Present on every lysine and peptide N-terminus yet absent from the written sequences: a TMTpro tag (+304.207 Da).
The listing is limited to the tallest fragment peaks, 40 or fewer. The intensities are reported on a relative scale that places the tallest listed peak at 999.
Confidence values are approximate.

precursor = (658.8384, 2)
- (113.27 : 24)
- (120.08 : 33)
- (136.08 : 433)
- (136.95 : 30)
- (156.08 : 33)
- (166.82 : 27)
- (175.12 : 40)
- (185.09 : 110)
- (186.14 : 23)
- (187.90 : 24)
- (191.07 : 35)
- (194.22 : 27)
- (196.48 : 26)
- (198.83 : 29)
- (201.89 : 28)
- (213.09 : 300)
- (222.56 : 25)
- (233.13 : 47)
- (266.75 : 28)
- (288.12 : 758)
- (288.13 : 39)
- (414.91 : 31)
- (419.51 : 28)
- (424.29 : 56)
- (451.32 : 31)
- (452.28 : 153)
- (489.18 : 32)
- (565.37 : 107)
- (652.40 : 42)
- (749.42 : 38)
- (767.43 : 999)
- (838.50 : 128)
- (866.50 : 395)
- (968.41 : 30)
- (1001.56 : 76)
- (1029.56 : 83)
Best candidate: FLSDVYPDG, 99%
Mods: only the fixed ones
Error: +0.1 ppm
Matched intensity: 86%
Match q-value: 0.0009
From protein: Propionyl-CoA carboxylase alpha chain, mitochondrial (Pcca, Q91ZA3)
Position in protein: 499-507
Peptide ends: one end was not made by the enzyme
Residues the ladder does not order: D8-G9
What each peak is: F immonium at 120.08, Y immonium at 136.08, int(PD-CO) at 185.09, y2 at 191.07, int(PD) at 213.09, y3 at 288.12, a1 at 424.29, b1 at 452.28, b2 at 565.37, b3 at 652.40, b4-H2O at 749.42, b4 at 767.43, a5 at 838.50, b5 at 866.50, a6 at 1001.56, b6 at 1029.56

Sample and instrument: The sample was prepared from Mus musculus. Streptavidin bead enrichment of biotinylated proteins, on-bead trypsin digestion, TMTpro labelling, pooling, high-pH reversed-phase fractionation (6 or 12 fractions); nanoLC on Accucore C18 with FAIMS on Orbitrap Exploris 480 or Ascend, HCD MS2. Sample conditions: extract: streptavidin-enriched biotinylated proteins; fraction: fraction 4. Proteins were cut into peptides with trypsin. The spectra were recorded with HCD fragmentation.